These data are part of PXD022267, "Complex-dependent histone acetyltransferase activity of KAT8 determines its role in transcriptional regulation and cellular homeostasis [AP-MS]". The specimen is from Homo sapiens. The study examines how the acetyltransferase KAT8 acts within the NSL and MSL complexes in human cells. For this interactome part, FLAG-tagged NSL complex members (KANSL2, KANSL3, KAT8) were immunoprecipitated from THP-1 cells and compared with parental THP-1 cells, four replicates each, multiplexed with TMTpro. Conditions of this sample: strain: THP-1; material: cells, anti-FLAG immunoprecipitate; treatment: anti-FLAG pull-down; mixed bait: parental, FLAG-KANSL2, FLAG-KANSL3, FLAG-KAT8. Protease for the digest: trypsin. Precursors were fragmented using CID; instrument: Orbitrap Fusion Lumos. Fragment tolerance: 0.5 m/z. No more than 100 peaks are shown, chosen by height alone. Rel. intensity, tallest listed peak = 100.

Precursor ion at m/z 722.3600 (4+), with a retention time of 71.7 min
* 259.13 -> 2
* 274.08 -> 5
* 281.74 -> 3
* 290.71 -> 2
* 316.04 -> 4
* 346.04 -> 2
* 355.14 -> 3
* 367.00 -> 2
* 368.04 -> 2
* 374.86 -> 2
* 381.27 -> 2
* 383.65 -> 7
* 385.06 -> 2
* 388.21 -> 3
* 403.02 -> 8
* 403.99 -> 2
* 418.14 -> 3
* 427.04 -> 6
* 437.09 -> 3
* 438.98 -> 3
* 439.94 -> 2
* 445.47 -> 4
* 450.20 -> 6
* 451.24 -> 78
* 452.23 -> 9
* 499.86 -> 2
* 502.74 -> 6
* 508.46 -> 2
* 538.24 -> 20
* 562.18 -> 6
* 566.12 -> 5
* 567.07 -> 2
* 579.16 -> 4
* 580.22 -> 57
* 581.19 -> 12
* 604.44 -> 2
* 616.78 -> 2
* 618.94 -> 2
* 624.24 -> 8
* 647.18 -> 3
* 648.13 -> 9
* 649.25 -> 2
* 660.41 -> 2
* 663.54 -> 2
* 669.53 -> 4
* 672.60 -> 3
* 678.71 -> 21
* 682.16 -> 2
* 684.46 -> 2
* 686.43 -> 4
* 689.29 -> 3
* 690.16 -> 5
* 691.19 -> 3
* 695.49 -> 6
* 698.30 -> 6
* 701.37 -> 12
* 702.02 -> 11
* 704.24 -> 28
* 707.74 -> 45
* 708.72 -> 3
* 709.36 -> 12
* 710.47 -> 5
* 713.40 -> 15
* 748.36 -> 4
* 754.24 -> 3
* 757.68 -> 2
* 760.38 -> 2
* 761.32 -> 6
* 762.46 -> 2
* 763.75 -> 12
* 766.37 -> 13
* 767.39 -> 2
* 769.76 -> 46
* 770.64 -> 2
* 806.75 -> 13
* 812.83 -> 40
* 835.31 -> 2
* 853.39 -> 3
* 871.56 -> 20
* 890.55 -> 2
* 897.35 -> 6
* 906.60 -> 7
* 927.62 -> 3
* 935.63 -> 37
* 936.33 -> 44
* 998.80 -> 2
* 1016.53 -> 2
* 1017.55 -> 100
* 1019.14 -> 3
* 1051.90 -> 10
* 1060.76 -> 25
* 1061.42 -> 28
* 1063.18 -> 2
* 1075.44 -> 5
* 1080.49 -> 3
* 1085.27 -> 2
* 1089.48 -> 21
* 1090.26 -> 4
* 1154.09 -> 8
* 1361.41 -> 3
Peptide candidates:
#1 (tmtpro)-DDIIENAPTTHTEEYSGEEK(tmtpro): 0.99
Modifications: a TMTpro tag on the N-terminus and a TMTpro tag on K20
Bonds covered: 11 of 19
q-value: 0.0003
Residues the ladder does not order: D1-I3, E5-A7, P8-T12
Peak identities: 451.24 is y1, 452.23 is y1 M+1, 538.24 is b7++, 580.22 is y2, 581.19 is y2 M+1, 648.13 is b3, 649.25 is b3 M+1, 678.71 is b10-H2O++, 709.36 is y3, 710.47 is y3 M+1, 761.32 is b4, 762.46 is b4 M+1, 766.37 is y4, 767.39 is y4 M+1, 806.75 is b12++, 853.39 is y5, 871.56 is b13++, 906.60 is y13++, 936.33 is b14++, 1017.55 is b15++, 1051.90 is b16-H2O++, 1061.42 is b16++, 1075.44 is b7, 1089.48 is b17++, 1154.09 is b18++